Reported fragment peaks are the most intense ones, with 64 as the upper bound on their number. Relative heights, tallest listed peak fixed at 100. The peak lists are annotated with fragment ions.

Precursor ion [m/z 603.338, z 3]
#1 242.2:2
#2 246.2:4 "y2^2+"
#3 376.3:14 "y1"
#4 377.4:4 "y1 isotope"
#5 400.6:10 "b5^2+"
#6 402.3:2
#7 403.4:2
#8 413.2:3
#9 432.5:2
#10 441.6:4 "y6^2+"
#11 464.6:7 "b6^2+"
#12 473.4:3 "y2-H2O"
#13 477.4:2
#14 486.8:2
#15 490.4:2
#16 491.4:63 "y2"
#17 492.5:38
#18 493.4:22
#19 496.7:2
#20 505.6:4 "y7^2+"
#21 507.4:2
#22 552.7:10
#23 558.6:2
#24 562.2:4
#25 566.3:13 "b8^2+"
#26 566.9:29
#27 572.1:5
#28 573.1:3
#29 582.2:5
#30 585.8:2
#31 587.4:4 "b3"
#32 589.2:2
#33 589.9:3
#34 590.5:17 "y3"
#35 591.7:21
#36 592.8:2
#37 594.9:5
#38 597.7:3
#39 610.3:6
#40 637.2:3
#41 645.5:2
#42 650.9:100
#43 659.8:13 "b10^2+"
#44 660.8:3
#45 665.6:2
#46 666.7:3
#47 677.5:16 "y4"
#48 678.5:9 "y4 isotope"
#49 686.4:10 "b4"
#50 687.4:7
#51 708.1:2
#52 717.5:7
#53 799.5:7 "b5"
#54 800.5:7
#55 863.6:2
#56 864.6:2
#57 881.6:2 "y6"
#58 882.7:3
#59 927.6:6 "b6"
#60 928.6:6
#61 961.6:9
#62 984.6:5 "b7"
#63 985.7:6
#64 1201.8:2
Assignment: (tmt)-NDQVLQGFSVDK(tmt)
Est. probability: 99%
Formula: C74[13C]8H132N18[15N]2O25; Calculated mass: 1806.9882 Da; Backbone bonds with an ion: 9 of 11; Protein match: E3 ubiquitin-protein ligase UBR3 (UBR3, Q6ZT12); Taxon: Homo sapiens; Measured neutral mass: 1806.992 Da; Order not fixed by the main ion series: N1-Q3

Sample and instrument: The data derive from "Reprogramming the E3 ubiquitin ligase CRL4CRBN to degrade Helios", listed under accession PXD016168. Species sampled: Homo sapiens. The sample: run type: fraction series; strain: Jurkat; material: cells; health: T-cell acute lymphoblastic leukemia cell line; time: 4 hours; tmt channels: vehicle (DMSO) x3, ALV1 1 µM, ALV2 1 µM; fraction: 20. Cleavage enzyme: trypsin. Instrument: Orbitrap Fusion Lumos, CID. MS2 resolution: low (0.5 m/z tolerance).